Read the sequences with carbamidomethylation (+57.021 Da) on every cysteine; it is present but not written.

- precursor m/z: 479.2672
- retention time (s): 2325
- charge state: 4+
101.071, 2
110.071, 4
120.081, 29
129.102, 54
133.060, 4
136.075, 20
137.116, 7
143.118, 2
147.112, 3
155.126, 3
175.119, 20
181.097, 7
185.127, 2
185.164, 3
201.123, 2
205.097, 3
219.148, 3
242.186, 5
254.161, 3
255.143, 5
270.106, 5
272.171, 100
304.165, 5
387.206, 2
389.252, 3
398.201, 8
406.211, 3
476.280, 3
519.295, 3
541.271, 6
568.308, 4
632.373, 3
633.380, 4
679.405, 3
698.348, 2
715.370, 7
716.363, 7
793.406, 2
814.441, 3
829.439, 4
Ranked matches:
1) IKQGDSSLVFGIKPGDPR (prob. 0.90)
Mods: none
Calculated mass: 1913.0371 Da
Explained intensity: 57%
Bonds covered: 6 of 17
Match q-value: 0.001
Neutral mass: 1913.040 Da
Stretches of unproven order: I1-K2, Q3-S7, V9-K13, P14-D16
Labelled peaks: {"272.171": "y2", "120.081": "immonium F", "175.119": "y1", "398.201": "int. KPGD", "716.363": "b7", "541.271": "y5", "304.165": "int. VFG", "255.143": "y2-NH3", "270.106": "int. PGD", "242.186": "b2", "829.439": "b8", "254.161": "y2-H2O", "205.097": "int. FG", "698.348": "b7-H2O", "101.071": "immonium Q", "201.123": "int. SL"}

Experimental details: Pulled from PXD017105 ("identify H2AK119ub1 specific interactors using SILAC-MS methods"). The biological source of the sample is Homo sapiens. Experimental condition: strain: HEK293T; material: nuclear extract pull-down; extract: mononucleosome pull-down, in-gel digest; bait: H2AK119ub1 mononucleosome and unmodified H2A mononucleosome mixed. The digestion used trypsin. Mass spectrometer Q Exactive, fragmentation HCD.